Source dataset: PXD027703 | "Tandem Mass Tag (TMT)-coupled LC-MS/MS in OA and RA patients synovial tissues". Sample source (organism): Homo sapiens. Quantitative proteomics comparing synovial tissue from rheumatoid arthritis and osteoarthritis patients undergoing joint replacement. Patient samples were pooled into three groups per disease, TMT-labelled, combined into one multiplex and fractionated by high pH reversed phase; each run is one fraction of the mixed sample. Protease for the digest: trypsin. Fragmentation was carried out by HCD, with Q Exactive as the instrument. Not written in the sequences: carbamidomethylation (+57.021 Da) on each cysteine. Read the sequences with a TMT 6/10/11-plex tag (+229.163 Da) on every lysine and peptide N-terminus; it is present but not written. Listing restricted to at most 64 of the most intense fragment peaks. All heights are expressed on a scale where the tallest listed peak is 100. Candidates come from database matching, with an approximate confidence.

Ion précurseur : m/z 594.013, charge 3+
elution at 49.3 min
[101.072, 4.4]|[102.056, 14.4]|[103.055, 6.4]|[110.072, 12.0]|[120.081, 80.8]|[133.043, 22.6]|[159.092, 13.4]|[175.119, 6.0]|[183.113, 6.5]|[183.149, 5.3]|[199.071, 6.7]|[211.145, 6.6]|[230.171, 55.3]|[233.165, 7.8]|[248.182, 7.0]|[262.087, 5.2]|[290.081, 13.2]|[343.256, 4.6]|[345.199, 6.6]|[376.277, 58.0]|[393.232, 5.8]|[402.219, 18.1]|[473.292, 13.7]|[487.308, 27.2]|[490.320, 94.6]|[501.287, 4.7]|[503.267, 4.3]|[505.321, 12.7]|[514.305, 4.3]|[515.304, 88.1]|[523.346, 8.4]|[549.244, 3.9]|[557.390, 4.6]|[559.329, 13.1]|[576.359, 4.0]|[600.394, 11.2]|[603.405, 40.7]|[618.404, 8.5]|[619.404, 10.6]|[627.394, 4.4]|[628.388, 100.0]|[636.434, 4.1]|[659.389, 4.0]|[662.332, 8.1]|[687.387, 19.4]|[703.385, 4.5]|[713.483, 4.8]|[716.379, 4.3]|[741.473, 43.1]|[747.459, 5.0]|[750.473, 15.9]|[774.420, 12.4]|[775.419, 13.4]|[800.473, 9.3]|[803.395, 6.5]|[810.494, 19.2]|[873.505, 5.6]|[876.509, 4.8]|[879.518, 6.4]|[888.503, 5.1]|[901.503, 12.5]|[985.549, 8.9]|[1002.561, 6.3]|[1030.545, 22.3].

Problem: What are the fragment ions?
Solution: 628.39 -> b4+, 490.32 -> y2+, 515.30 -> b3+, 120.08 -> immonium F, 376.28 -> y1+, 230.17 -> intact tag, 741.47 -> b5+, 603.41 -> y3+, 487.31 -> a3+, 133.04 -> immonium C(cam), 1030.55 -> b7+, 402.22 -> b2+, 750.47 -> y4+, 102.06 -> immonium E, 473.29 -> y2-NH3+, 290.08 -> internal CE, 901.50 -> b6+, 600.39 -> a4+, 345.20 -> b1+, 879.52 -> y5+, 873.51 -> a6+, 262.09 -> internal CE-CO, 713.48 -> a5+

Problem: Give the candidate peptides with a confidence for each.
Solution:
1) DGIILCEFINK - high, 90%

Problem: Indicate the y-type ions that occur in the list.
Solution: y1, y2, y3, y4 and y5.